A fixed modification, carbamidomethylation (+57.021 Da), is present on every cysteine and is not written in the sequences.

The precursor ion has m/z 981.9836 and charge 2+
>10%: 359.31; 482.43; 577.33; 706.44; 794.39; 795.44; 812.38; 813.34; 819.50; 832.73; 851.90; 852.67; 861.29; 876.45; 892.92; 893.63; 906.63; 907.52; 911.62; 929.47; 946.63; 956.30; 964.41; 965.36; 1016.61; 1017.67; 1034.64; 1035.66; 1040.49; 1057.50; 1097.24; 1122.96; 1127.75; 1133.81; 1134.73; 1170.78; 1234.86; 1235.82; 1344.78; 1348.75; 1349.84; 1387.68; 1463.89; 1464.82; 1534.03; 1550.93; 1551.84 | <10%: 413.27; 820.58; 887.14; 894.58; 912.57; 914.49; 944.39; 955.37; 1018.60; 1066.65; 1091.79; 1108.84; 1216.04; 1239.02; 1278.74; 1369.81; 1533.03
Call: ELGISDNTVQSLESMGFK(+8.01)
Confidence in the match: 0.99
Molecular formula: C77[13C]6H135N19[15N]2O31S | Monoisotopic mass: 1961.9496 Da | Share of listed intensity explained: 65% | Bonds covered: 13 of 17 | From protein: DEAD-box ATP-dependent RNA helicase CshA (cshA, Q99SH6) | Residues: 6-23 | Organism: Staphylococcus aureus
Marked peaks:
359.31 → y3
413.27 → b4
482.43 → b5-H2O
577.33 → y5
706.44 → y6
812.38 → b8-H2O
819.50 → y7
820.58 → y7 isotope
832.73 → y15++
861.29 → y16++
906.63 → y8
907.52 → y8 isotope
911.62 → b9-H2O
929.47 → b9
1016.61 → y9-H2O
1017.67 → y9-NH3
1018.60 → y9-NH3 isotope
1034.64 → y9
1035.66 → y9 isotope
1057.50 → b10
1127.75 → b11-NH3
1133.81 → y10
1134.73 → y10 isotope
1234.86 → y11
1235.82 → y11 isotope
1348.75 → y12
1349.84 → y12 isotope
1369.81 → b13-NH3
1463.89 → y13
1464.82 → y13 isotope
1550.93 → y14
1551.84 → y14 isotope

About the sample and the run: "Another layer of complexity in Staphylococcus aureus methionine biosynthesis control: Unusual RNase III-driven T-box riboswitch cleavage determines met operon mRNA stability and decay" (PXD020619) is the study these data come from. Origin (species): Staphylococcus aureus subsp. aureus str. Newman. Digestion was done with trypsin. Fragmentation mode: CID. The fragment scans are low resolution (about ±0.5 m/z).